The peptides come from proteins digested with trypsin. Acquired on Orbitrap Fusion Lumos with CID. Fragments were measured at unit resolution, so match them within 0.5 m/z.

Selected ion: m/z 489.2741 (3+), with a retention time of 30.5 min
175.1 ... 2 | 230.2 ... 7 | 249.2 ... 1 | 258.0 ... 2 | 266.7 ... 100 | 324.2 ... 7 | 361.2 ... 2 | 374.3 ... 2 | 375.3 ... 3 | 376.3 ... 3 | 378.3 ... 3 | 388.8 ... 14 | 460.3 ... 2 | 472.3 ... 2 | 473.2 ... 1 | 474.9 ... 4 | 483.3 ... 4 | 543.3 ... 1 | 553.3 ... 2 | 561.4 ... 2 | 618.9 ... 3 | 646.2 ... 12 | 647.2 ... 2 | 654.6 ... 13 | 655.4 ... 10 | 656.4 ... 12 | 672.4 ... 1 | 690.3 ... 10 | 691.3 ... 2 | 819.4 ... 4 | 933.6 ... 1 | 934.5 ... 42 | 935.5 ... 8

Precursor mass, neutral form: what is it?
Applying (m/z − 1.00728) × 3 yields 1464.800 Da.

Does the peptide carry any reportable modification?
Yes, list a TMT 6/10/11-plex tag on the N-terminus, oxidation on M1 and a TMT 6/10/11-plex tag on K7.

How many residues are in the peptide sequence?
Its length is 8 residues.

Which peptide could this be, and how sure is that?
[+229.1629]-M[+15.9949]LAEEDK[+229.1629]R [secure]

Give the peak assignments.
175.1: y1; 266.7: y2²⁺; 324.2: y3²⁺; 388.8: y4²⁺; 472.3: b2-H2O; 483.3: p-H2O³⁺; 561.4: b3; 646.2: b7²⁺; 690.3: b4; 691.3: b4 iso1; 819.4: b5; 934.5: b6; 935.5: b6 iso1